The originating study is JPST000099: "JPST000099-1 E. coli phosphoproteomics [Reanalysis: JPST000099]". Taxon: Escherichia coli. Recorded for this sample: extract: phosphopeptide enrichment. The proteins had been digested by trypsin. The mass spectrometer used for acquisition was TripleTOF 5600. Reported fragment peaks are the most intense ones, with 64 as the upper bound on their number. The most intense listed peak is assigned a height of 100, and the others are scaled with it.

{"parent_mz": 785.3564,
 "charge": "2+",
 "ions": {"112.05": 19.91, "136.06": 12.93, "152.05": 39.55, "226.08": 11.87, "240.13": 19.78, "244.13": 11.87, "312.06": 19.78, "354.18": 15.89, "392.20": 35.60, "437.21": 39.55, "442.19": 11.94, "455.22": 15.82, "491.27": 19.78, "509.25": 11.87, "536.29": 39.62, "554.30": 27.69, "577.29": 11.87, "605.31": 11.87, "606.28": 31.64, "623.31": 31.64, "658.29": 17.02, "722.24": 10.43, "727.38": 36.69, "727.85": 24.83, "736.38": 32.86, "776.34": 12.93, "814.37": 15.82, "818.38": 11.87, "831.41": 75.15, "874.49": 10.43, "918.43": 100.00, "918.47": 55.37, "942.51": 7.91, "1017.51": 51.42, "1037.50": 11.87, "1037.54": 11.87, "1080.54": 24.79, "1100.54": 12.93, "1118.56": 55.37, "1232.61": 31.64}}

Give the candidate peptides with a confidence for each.
1) S(ph)IGNTVSPQDVMNK	99%

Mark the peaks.
b(3)-H3PO4 at 240.13; y(2)-NH3 at 244.13; b(4)-H3PO4 at 354.18; y(3) at 392.20; b(5)-H3PO4 at 455.22; y(4) at 491.27; y(9)++ at 509.25; b(6)-H3PO4 at 554.30; y(5) at 606.28; precursor-H3PO4++ at 736.38; precursor-H2O++ at 776.34; y(7)-NH3 at 814.37; y(7) at 831.41; y(8) at 918.43; y(9) at 1017.51; b(11)-H3PO4 at 1080.54; y(10)-H2O at 1100.54; y(10) at 1118.56; y(11) at 1232.61

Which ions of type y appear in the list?
y3, y4, y5, y7, y8, y9, y10 and y11.

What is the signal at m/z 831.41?
m/z 831.41, ion y(7), the last 7 residues (PQDVMNK), charge 1+.

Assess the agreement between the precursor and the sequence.
By calculation the m/z is 785.3526, which means an error of +4.9 ppm.